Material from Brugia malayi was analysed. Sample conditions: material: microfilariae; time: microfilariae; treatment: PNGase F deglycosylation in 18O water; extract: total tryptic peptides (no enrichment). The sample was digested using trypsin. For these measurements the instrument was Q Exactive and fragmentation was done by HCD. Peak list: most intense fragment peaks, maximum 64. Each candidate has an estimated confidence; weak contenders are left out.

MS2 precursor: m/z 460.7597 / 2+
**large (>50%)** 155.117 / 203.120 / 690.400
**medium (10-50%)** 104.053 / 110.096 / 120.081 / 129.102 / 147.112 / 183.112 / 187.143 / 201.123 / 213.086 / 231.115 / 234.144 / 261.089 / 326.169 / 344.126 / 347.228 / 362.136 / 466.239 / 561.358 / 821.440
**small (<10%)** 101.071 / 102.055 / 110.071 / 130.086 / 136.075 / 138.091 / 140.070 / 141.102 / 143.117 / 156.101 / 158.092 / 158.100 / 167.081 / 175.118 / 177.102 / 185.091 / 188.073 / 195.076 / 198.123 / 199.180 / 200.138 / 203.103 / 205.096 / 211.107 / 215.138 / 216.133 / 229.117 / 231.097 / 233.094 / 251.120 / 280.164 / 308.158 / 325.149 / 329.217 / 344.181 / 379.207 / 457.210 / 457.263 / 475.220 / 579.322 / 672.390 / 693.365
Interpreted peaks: y1 (147.112), y2 (234.144), y3 (347.228), y5 (561.358), y6 (690.400), y7 (821.440), b2 (231.115), y1-H2O (129.102), y1-NH3 (130.086), y2-H2O (216.133), y3-H2O (329.217), y6-H2O (672.390), a2 (203.120), int. ETL-H2O (326.169), int. MET-H2O (344.126), int. ETL (344.181), int. MET (362.136), int. ETLL (457.263), int. METL (475.220), E immonium (102.055), M immonium (104.053)
First choice: VMETLLSK 99%
PTMs: none
Formula: C40H73N9O13S
Theoretical neutral mass: 919.5049 Da
Error: -0.0 ppm
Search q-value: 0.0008
Source protein: T-complex protein 1 subunit epsilon (Bma-cct-5, A0A4E9F855)
Taxon: Brugia malayi